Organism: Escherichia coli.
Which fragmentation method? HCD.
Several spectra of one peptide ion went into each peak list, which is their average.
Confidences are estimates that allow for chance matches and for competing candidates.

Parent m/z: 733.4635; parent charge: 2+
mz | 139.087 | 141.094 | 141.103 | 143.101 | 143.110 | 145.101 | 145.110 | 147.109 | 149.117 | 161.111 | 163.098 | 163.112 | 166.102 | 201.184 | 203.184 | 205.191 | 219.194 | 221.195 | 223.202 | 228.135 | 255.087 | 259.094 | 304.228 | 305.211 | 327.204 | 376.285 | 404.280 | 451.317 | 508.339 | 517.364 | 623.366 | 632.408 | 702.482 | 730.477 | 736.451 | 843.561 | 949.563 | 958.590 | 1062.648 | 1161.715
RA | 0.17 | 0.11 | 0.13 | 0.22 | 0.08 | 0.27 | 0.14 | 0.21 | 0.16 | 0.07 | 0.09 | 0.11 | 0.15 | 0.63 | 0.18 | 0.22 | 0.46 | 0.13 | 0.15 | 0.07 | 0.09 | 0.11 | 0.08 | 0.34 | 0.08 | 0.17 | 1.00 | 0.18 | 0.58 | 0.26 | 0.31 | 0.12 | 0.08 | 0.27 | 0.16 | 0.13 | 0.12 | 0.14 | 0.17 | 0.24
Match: [iTRAQ8plex]-VINVIN[Deamidated]GK[iTRAQ8plex] (prob. 99%)
Modifications: an iTRAQ 8-plex tag on the N-terminus, deamidation on N6 and an iTRAQ 8-plex tag on K8
Chemical formula: C52[13C]14H116N16[15N]2O18
Intensity explained: 48%
Organism: Escherichia coli
Order taken from the database: N3-V4
Fragment annotation: 451.32 is y1, 508.34 is y2, 623.37 is y3, 736.45 is y4, 949.56 is y6, 1062.65 is y7, 404.28 is b1, 517.36 is b2, 730.48 is b4, 843.56 is b5, 958.59 is b6, 376.29 is a1, 702.48 is a4, 228.14 is IN internal, 327.20 is INV internal, 305.21 is cleaved tag